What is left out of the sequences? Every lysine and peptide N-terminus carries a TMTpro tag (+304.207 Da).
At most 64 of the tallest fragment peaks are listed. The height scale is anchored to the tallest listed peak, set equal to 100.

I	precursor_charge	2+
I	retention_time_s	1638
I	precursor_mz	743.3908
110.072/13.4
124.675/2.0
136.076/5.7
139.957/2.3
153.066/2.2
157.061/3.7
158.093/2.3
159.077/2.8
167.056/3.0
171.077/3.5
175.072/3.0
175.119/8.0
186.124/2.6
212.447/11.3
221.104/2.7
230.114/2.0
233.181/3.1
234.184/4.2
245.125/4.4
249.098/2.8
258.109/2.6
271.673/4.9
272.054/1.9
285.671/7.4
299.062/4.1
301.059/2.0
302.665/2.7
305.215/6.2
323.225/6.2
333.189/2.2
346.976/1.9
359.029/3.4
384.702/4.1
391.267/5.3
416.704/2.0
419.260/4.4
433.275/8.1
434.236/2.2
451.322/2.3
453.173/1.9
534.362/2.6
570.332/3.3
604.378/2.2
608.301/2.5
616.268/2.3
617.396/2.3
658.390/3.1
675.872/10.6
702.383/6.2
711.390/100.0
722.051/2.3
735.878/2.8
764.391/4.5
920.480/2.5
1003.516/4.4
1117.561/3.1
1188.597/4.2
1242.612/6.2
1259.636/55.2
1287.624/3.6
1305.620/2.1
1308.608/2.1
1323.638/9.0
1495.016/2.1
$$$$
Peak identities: {"175.119": "y1", "333.189": "y3", "434.236": "y4", "608.301": "y6", "764.391": "y8", "920.480": "y10", "419.260": "b1", "158.093": "y1-NH3", "245.125": "y2-NH3", "1003.516": "y11-CH4SO", "658.390": "b4-CH4SO", "391.267": "a1", "711.390": "parent-CH4SO^2+", "305.215": "intact tag"}
Rank 1: NM[+15.9949]GVGVSSTASR (confidence 90%)
PTMs: oxidation on M2 | Molecular formula: C53[13C]7H105N17[15N]2O22S | Calculated monoisotopic mass: 1484.7578 Da | Share of listed intensity explained: 38% | Cleavages seen: 7 of 11 | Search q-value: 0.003 | Order taken from the database: G3-V4, G5-V6, A10-S11

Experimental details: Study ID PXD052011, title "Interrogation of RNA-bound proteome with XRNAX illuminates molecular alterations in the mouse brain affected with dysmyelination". This one is from Mus musculus. Recorded for this sample: material: whole brain. Proteolysis was carried out with trypsin. The instrument was Q Exactive HF-X, and the fragmentation method was HCD.